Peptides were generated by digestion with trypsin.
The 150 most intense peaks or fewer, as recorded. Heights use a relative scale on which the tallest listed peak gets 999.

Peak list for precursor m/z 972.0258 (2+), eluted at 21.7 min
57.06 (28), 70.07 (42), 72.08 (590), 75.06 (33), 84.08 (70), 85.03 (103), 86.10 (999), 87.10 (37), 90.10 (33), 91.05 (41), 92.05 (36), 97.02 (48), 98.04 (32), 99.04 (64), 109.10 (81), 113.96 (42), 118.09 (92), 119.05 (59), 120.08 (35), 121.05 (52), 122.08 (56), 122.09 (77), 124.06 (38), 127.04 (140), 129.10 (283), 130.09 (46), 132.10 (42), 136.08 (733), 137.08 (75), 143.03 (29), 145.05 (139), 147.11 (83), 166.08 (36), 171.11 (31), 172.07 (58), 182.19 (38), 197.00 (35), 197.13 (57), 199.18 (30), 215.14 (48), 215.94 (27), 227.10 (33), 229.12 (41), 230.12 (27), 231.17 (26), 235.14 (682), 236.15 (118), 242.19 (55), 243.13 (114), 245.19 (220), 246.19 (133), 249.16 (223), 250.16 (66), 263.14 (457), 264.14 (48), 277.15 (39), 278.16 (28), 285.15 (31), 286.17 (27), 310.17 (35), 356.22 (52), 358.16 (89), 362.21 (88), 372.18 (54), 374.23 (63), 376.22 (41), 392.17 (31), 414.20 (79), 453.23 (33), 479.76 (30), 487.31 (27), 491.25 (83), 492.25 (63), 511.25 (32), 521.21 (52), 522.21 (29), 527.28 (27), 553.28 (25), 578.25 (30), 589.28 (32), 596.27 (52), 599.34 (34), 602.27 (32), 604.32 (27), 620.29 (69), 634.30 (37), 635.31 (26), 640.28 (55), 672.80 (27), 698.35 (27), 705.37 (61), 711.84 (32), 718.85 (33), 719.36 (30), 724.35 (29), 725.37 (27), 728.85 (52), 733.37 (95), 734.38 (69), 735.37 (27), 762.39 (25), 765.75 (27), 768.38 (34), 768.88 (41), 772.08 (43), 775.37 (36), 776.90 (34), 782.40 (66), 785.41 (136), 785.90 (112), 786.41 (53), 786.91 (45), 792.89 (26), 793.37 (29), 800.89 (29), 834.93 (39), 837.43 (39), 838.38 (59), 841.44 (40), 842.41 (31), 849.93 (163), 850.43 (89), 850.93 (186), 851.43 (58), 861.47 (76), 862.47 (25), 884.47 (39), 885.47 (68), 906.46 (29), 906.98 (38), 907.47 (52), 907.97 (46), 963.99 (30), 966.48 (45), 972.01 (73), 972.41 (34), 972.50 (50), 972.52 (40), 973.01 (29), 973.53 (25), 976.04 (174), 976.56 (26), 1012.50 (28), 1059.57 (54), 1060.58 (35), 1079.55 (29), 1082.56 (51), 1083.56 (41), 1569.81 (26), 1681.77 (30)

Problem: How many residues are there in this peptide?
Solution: Its length is 17 residues.

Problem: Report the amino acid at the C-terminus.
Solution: L/I (leucine or isoleucine).

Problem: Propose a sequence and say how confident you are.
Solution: VYVEELKPTPEGNLEIL - 99%

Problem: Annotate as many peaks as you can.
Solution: y1 132.10 | y2 245.19 | y3 374.23 | y4 487.31 | y8 884.47 | y10 1082.56 | b2 263.14 | b3 362.21 | b4 491.25 | b5 620.29 | b6 733.37 | b7 861.47 | b8^2 479.76 | b9 1059.57 | b14 1569.81 | b14^2 785.41 | b15^2 849.93 | b16^2 906.46 | y3-H2O 356.22 | y14-H2O^2 782.40 | b5-H2O 602.27 | b14-NH3^2 776.90 | a2 235.14 | internal EL-CO 215.14 | internal PE 227.10 | internal VE 229.12 | internal LK 242.19 | internal EL 243.13 | internal VEE 358.16 | internal PEGNL 511.25 | internal PTPEGN 596.27 | P immonium 70.07 | V immonium 72.08 | K-NH3 immonium 84.08 | L/I immonium 86.10 | Y immonium 136.08 | L/I immonium M+1 87.10 | Y immonium M+1 137.08 | b2 M+1 264.14 | b15^2 M+1 850.43 | b7 M+1 862.47 | b9 M+1 1060.58 | y10 M+1 1083.56